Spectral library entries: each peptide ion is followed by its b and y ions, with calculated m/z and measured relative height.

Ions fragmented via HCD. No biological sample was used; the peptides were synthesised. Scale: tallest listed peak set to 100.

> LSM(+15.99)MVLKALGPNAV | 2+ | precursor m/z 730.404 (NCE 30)
mass=118.086;height=10 "y1"
mass=189.123;height=37 "y2"
mass=201.123;height=29 "b2"
mass=348.159;height=68 "b3"
mass=400.219;height=53 "y4"
mass=479.199;height=41 "b4"
mass=570.325;height=28 "y6"
mass=578.268;height=49 "b5"
mass=636.346;height=11 "b12++"
mass=641.362;height=19 "y7"
mass=671.865;height=22 "b13++"
mass=691.352;height=24 "b6"
mass=769.457;height=72 "y8"
mass=819.447;height=10 "b7"
mass=882.541;height=100 "y9"
mass=890.484;height=56 "b8"
mass=981.609;height=65 "y10"
mass=1003.568;height=56 "b9"
mass=1060.589;height=26 "b10"
mass=1112.650;height=41 "y11"

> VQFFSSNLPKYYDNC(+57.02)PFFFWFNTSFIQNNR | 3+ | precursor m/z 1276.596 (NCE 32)
mass=175.119;height=18 "y1"
mass=228.134;height=73 "b2"
mass=289.162;height=14 "y2"
mass=375.203;height=35 "b3"
mass=403.205;height=23 "y3"
mass=522.271;height=9 "b4"
mass=531.263;height=50 "y4"
mass=644.347;height=30 "y5"
mass=696.335;height=9 "b6"
mass=791.416;height=30 "y6"
mass=878.448;height=53 "y7"
mass=923.462;height=25 "b8"
mass=932.422;height=8 "b15++"
mass=979.496;height=34 "y8"
mass=1093.538;height=74 "y9"
mass=1240.607;height=100 "y10"
mass=1426.686;height=92 "y11"
mass=1573.755;height=51 "y12"
mass=1720.823;height=12 "y13"

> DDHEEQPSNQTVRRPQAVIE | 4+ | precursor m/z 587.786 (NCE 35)
mass=148.060;height=100 "y1"
mass=231.061;height=3 "b2"
mass=261.145;height=20 "y2"
mass=313.606;height=3 "b5++"
mass=368.120;height=39 "b3"
mass=377.636;height=4 "b6++"
mass=497.163;height=35 "b4"
mass=532.294;height=4 "y14+++"
mass=584.844;height=4 "y10++"
mass=626.205;height=43 "b5"
mass=639.965;height=2 "b16+++"
mass=648.873;height=10 "y11++"
mass=663.644;height=19 "b17+++"
mass=696.667;height=38 "b18+++"
mass=705.894;height=35 "y12++"
mass=734.361;height=11 "b19+++"
mass=749.410;height=30 "y13++"
mass=754.264;height=28 "b6"
mass=797.937;height=99 "y14++"
mass=1044.496;height=6 "b18++"

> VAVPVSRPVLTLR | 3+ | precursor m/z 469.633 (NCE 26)
mass=171.113;height=15 "b2"
mass=175.119;height=1 "y1"
mass=270.181;height=3 "b3"
mass=288.203;height=1 "y2"
mass=367.234;height=1 "b4"
mass=389.251;height=1 "y3"
mass=427.782;height=1 "y7++"
mass=466.302;height=1 "b5"
mass=471.298;height=3 "y8++"
mass=502.335;height=1 "y4"
mass=520.832;height=4 "y9++"
mass=560.348;height=1 "b11++"
mass=569.359;height=100 "y10++"
mass=618.893;height=15 "y11++"
mass=654.411;height=11 "y12++"
mass=698.456;height=1 "y6"